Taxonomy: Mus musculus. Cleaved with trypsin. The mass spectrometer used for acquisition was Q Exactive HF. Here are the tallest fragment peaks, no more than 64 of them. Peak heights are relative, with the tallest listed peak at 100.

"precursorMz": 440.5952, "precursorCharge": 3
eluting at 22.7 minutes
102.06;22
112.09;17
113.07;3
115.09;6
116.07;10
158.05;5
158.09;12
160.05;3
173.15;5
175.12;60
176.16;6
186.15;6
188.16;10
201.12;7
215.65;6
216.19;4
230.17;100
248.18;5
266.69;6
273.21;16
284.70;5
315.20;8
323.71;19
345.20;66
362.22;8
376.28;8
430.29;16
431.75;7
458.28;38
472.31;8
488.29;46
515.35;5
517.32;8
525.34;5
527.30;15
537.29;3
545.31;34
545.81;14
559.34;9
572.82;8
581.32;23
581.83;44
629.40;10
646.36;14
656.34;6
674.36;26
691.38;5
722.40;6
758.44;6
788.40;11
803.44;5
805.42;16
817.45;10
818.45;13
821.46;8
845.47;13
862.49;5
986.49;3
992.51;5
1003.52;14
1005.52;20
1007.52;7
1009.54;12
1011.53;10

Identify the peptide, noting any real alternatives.
(tmt)-DISENK(tmt)R
P(correct): 99%

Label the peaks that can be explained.
ion	m/z
whole tag	230.17
b1	345.20
y1	175.12
y6 2+	488.29
b2	458.28
b3	545.31
b4	674.36
Imm-E	102.06
y3 2+	323.71
Imm-R-NH3	112.09
a2	430.29
b3-H2O	527.30
a4	646.36
y5-NH3	845.47
y1-NH3	158.09
b5	788.40
y3-NH3	629.40
a3	517.32
NK(tmt) internal	472.31
y3-NH3 2+	315.20
y5 2+	431.75
IS internal	201.12
b4-H2O	656.34
y4-NH3	758.44
y2 2+	266.69
y5	862.49
y2-NH3	515.35

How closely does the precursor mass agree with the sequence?
The theoretical value, m/z 440.5943, yields a relative error of +2.1 ppm.

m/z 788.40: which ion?
The peak at m/z 788.40 belongs to b5, i.e. the first 5 residues (DISEN), charge 1+.

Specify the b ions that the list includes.
b1, b2, b3, b4 and b5.